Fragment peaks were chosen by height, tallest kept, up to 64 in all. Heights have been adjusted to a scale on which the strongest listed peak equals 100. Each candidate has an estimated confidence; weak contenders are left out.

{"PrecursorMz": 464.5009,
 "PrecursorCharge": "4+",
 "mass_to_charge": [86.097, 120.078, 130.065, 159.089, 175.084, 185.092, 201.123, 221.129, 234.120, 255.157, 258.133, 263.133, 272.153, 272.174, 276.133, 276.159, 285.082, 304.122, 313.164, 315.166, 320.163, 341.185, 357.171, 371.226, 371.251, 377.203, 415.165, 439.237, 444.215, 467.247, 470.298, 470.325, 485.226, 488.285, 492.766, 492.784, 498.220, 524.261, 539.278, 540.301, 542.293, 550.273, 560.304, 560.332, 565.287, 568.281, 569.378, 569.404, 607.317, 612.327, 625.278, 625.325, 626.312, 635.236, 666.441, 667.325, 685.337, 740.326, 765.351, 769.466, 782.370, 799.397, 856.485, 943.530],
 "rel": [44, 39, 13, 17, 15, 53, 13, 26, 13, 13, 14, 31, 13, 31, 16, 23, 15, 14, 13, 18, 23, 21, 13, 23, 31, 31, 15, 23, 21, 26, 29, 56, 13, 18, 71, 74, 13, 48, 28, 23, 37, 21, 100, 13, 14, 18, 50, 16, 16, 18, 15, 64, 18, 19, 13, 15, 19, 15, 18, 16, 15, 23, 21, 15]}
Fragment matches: y2+ 272.174; y5+ 569.378; y7+ 769.466; y8+ 856.485; y9+ 943.530; b2+ 201.123; b3+ 315.166; b4+ 444.215; b7+ 799.397; b5-H2O+ 539.278; b7-NH3+ 782.370; imm. L/I 86.097
Proposed peptide: TVNELQNLSSAEVVVPR (confidence 0.99)
Modifications: none
Theoretical neutral mass: 1853.9847 Da
Mass error: -5.5 ppm
Bonds covered: 9 of 16
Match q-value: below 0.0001
Protein match: Insulin-like growth factor 2 mRNA-binding protein 3 (IGF2BP3, O00425)
Position in protein: 509-525
Species: Homo sapiens
Measured neutral mass: 1853.974 Da
Order not shown by the fragments: T1-V2, L5-N7, A11-E12, P16-R17

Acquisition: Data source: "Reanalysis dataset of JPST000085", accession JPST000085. Sampled organism(s): Homo sapiens. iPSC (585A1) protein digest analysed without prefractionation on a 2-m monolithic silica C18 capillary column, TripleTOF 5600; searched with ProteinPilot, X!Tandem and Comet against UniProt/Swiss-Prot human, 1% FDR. Recorded for this sample: strain: 585A1 induced pluripotent stem cell line; material: cells. The protease used was trypsin. These spectra were measured on TripleTOF 5600.